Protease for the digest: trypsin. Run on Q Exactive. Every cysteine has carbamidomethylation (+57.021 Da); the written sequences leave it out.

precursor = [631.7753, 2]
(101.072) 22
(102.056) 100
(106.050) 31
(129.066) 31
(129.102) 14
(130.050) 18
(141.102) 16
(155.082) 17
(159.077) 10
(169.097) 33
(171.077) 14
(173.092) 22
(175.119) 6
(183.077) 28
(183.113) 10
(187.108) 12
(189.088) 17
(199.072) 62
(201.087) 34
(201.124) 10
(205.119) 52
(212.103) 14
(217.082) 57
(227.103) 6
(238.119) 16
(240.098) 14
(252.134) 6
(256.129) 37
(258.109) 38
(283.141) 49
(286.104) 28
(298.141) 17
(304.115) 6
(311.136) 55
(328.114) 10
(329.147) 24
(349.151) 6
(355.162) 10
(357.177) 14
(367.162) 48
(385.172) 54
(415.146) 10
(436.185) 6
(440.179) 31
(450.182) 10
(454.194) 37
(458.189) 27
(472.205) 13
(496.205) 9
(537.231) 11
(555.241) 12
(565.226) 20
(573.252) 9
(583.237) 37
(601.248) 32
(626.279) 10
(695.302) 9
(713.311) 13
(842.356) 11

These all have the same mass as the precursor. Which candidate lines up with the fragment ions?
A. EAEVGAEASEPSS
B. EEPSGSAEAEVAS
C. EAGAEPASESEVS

Option C. How many b and y ions does each candidate match? 2 for A, 1 for B and 10 for C.

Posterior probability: 0.99
Fragment matches: 102.056 a1; 106.050 y1; 173.092 a2; 183.077 b2-H2O; 187.108 y2-H2O; 201.087 b2; 205.119 y2; 238.119 internal PAS-H2O; 240.098 b3-H2O; 256.129 internal PAS; 258.109 b3; 286.104 internal SES-H2O; 298.141 internal AEP; 304.115 internal SES; 311.136 b4-H2O; 329.147 b4; 355.162 internal GAEP; 385.172 internal EPAS; 440.179 b5-H2O; 458.189 b5; 472.205 internal PASES; 537.231 b6-H2O; 555.241 b6; 601.248 internal PASESE; 626.279 b7; 695.302 b8-H2O; 713.311 b8; 842.356 b9